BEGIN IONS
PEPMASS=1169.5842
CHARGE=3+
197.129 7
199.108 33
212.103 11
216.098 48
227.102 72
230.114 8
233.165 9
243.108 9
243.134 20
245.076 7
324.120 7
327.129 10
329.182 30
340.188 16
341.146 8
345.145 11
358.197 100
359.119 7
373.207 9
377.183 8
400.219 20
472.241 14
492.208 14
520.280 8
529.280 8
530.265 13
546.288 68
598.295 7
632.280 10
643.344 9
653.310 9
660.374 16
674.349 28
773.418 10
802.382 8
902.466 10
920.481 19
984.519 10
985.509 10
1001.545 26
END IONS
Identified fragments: 358.197 y3 +PEL, 472.241 y4 +N, 216.098 b2 +TN, 329.182 b3 +I, 400.219 b4 +A, 660.374 b6 +FL, 902.466 b8 +QN, 1001.545 b9 +V, 243.134 y2-H2O, 340.188 y3-H2O, 529.280 b5-H2O, 530.265 b5-NH3, 643.344 b6-NH3, 984.519 b9-NH3, 199.108 int. PE-CO, 212.103 int. NP, 227.102 int. PE, 230.114 int. TQ, 243.108 int. QN, 245.076 int. DE, 341.146 int. ENP, 359.119 int. DEN, 377.183 int. TQF, 492.208 int. DTQF
Candidate: TNIAFLQNVLNNQQFLAGTVDTQFIDENPEL, probability 0.90
Modified residues: none | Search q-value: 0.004 | Taxon: Homo sapiens | Order not fixed by the main ion series: T1-N2, F5-L6, Q7-N8, L10-E27, P29-L31

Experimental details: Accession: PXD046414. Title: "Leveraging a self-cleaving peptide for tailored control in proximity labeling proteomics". Derived from Homo sapiens. Conditions of this sample: material: cells; extract: streptavidin pull-down of biotinylated proteins. Cleaved with trypsin. Spectrometer: Q Exactive HF. Fragment m/z values are singly charged equivalents where a charge could be assigned, and as recorded otherwise.